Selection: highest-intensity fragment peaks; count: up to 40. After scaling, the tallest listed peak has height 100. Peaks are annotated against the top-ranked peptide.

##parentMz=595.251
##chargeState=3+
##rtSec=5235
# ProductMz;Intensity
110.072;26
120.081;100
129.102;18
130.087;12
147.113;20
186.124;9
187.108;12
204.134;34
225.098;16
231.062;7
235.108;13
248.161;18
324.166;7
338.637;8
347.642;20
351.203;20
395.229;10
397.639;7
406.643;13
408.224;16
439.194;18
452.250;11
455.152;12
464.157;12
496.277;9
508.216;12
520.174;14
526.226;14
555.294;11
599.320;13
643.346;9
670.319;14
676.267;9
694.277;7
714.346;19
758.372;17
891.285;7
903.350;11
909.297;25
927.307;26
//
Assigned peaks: 147.113: y1 +K, 248.161: y2 +T, 395.229: y3 +F, 496.277: y4 +T, 643.346: y5 +F, 758.372: y6 +D, 225.098: b2 +HS, 324.166: b3 +V, 439.194: b4 +D, 526.226: b5 +S, 406.643: b7 2+ +FD[Cation:Al], 927.307: b8 +D, 464.157: b8 2+, 129.102: y1-H2O, 130.087: y1-NH3, 508.216: b5-H2O, 397.639: b7-H2O 2+, 909.297: b8-H2O, 455.152: b8-H2O 2+, 187.108: internal SV, 235.108: internal SF, 110.072: Imm-H, 120.081: Imm-F
Best candidate: HSVDSFDDVDFTFTK and an aluminium ion in place of three protons (+23.958 Da), position not fixed by the fragments
Estimated confidence: strong

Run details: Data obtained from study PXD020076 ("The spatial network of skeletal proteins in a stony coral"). Sample from Stylophora pistillata. Sample details: material: skeleton (cleaned skeletal powder); treatment: BS3 cross-linking; extract: EDTA-soluble skeletal organic matrix. Protein cleavage by trypsin. For these measurements the instrument was Q Exactive HF.